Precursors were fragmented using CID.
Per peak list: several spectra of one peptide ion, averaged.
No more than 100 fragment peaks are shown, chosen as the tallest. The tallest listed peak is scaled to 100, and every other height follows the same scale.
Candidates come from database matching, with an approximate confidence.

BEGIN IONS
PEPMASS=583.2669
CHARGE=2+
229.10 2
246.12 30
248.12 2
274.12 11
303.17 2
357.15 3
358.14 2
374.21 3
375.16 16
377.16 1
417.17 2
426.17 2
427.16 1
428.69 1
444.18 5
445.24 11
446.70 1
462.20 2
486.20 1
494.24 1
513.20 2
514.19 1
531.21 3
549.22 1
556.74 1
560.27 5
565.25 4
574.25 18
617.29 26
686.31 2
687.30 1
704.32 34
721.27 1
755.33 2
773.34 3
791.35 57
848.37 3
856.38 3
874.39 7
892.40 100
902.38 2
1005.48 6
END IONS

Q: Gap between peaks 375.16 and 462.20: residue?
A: A gap of 87.04 fits serine (S), residue mass 87.03.

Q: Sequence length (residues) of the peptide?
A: Residues: 12.

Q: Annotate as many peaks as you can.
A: y3 = 303.17; y4 = 374.21; y5 = 445.24; y6 = 560.27; y7 = 617.29; y8 = 704.32; y9 = 791.35; y10 = 892.40; y10 2+ = 446.70; y11 = 1005.48; b2 = 274.12; b3 = 375.16; b4 = 462.20; b5 = 549.22; b7 = 721.27; y8-H2O = 686.31; y8-NH3 = 687.30; y9-H2O = 773.34; y10-H2O = 874.39; y11-H2O 2+ = 494.24; b3-H2O = 357.15; b4-H2O = 444.18; b5-H2O = 531.21; a2 = 246.12; prec-H2O 2+ = 574.25

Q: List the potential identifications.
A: C[+57.0215]LTSSGDAAGAR
Reliability: 99%

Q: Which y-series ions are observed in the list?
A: y3, y4, y5, y6, y7, y8, y9, y10 and y11.